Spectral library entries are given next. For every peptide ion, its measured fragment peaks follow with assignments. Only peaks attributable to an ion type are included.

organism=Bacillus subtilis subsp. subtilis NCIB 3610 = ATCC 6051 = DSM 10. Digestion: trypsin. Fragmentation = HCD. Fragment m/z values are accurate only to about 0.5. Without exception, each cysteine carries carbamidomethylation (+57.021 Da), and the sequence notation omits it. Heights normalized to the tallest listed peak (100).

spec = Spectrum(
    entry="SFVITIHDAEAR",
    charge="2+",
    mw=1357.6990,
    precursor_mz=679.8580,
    masses=[207.2, 229.1, 235.1, 246.2, 316.2, 334.2, 349.9, 375.2, 446.2, 447.2, 448.1, 457.1, 530.2, 548.2, 561.2, 698.2, 811.3, 912.3, 913.4, 914.6, 1025.4, 1124.5],
    heights=[72.4, 4.6, 100.0, 37.9, 4.9, 54.4, 29.2, 4.0, 30.1, 21.9, 8.0, 24.9, 12.0, 4.0, 25.4, 48.6, 19.9, 37.8, 70.1, 13.7, 14.1, 4.5],
    ann=["a2", "y2-NH3", "b2", "y2", "b3-H2O", "b3", "y6^2", "y3", "y4", "b4", "b4 isotope", "b8^2 or y8^2", "b5-H2O", "b5", "y5", "y6", "y7", "y8", "b8", "b8 isotope", "y9", "y10"]
)
Match probability: 0.99